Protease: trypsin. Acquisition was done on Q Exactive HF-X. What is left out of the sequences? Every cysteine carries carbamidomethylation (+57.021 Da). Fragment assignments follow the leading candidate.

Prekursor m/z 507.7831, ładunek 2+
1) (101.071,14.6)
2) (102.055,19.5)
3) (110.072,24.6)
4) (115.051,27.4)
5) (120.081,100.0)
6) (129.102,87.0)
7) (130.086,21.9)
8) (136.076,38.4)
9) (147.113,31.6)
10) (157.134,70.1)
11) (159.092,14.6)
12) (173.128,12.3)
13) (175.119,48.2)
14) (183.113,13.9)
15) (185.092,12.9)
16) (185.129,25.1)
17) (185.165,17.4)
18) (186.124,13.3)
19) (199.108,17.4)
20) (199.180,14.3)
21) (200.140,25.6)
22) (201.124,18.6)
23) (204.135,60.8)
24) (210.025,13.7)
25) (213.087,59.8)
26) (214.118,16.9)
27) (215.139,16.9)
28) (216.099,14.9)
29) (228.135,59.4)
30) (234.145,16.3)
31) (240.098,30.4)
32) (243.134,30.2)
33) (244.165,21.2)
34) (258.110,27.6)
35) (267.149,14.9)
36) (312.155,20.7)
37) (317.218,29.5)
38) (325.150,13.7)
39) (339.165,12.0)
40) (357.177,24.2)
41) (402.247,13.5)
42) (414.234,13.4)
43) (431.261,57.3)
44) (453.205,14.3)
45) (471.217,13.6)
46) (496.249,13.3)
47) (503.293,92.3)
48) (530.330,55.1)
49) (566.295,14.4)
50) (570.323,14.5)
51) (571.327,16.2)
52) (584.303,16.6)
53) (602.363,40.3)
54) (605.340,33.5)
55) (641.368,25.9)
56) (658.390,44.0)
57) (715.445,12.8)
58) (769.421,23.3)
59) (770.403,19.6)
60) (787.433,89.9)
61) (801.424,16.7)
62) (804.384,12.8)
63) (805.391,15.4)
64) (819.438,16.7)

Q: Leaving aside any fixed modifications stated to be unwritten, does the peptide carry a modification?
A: Yes. Modification entry: carbamylation on the N-terminus.

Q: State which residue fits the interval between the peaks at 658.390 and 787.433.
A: Between the peaks lies a gap of 129.043, matching glutamate (E), for which the residue mass is 129.043.

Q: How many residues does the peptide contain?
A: Residues: 9.

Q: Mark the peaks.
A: y1 +K (147.113), y2 +G (204.135), y3 +I (317.218), y4 +N (431.261), y5 +V (530.330), y6 +Q (658.390), y7 +E (787.433), b1 +[+43.0058]-A (115.051), b2 +I (228.135), b3 +E (357.177), b5 +QV (584.303), y1-H2O (129.102), y1-NH3 (130.086), y2-H2O (186.124), y4-NH3 (414.234), y6-NH3 (641.368), y7-H2O (769.421), y7-NH3 (770.403), b3-H2O (339.165), b5-H2O (566.295), a2 (200.140), EQVN internal (471.217), immonium Q (101.071), immonium E (102.055)

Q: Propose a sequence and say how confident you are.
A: [+43.0058]-AIEQVNIGK
Est. probability: 85%